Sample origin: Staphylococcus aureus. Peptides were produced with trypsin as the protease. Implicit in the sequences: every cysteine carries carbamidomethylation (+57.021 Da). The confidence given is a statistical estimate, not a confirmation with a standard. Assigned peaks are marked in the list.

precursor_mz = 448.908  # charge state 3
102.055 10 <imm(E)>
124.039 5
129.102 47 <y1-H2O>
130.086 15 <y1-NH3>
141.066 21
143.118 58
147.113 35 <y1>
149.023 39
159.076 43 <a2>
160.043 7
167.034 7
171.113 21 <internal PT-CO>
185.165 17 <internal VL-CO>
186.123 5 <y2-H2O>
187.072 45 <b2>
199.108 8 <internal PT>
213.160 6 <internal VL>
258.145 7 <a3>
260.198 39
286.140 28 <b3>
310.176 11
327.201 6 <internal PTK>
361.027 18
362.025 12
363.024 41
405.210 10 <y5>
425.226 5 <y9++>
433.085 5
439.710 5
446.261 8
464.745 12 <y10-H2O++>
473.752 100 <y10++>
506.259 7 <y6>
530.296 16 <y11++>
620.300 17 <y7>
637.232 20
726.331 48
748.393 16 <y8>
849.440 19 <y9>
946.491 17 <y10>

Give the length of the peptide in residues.
14 amino acid residues.

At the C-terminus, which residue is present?
The residue is lysine (K).

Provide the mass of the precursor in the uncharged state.
Take the m/z, subtract 1.00728, multiply what remains by 3, and you get 1343.702 Da.

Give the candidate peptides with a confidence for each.
GEVLPTKNTSGGGK, 99%

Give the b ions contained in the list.
b2 and b3.